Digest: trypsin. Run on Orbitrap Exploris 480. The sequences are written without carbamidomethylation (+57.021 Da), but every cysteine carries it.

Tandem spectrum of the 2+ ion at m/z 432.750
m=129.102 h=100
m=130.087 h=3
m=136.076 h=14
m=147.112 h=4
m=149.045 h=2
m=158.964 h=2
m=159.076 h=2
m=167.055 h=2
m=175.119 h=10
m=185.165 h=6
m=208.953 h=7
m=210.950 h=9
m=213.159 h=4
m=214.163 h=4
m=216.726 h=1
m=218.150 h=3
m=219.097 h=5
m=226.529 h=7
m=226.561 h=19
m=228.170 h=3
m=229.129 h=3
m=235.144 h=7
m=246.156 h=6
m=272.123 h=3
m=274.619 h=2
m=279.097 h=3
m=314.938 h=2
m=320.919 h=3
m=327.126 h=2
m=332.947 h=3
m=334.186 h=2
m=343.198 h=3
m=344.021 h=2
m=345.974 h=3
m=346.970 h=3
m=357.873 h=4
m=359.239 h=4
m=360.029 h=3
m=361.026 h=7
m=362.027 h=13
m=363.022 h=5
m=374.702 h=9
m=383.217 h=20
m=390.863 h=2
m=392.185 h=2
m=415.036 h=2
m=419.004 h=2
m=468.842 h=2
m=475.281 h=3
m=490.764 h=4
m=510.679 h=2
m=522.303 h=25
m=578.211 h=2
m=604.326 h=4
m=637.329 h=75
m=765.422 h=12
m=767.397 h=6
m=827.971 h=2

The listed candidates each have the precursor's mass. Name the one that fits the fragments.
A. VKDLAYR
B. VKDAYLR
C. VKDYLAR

C
Series b and y, matched ions: 7 for A, 7 for B and 9 for C.

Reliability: 99%
Peak identities:
  637.329 y5
  522.303 y4
  383.217 y6++
  136.076 imm. Y
  765.422 y6
  175.119 y1
  374.702 y6-NH3++
  246.156 y2
  359.239 y3
  228.170 b2
  229.129 y2-NH3
  343.198 b3